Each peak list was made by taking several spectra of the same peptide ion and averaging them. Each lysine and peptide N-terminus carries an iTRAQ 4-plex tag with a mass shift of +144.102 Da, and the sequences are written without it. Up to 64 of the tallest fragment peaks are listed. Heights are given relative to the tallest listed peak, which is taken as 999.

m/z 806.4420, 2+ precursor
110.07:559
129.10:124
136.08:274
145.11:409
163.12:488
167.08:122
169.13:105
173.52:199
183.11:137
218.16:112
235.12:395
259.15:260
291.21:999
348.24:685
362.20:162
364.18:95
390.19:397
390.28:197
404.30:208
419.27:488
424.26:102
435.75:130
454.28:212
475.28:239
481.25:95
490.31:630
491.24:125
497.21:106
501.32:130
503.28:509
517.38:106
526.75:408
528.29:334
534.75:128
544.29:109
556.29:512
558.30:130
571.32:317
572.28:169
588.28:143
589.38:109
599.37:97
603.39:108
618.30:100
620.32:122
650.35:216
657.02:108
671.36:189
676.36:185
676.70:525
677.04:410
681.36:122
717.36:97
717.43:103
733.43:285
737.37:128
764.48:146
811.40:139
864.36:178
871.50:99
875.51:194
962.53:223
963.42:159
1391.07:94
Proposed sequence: NMLFSGTNIAAGK
Certainty: 0.99
Modifications: only the fixed ones; Formula: C65[13C]6H118N18[15N]2O20S; Monoisotopic mass: 1610.8694 Da; Explained intensity: 38%
Fragment matches: y1 = 291.21 | y2 = 348.24 | y4 = 490.31 | b3 = 503.28 | y3 = 419.27 | cleaved tag = 145.11 | b2 = 390.19 | b1 = 259.15 | a3 = 475.28 | y9 = 962.53 | b4 = 650.35 | y8 = 875.51 | a2 = 362.20 | b5 = 737.37 | y5 = 603.39 | y6 = 717.43

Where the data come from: The sample was obtained from Plasmodium falciparum. Peptides were fragmented with HCD.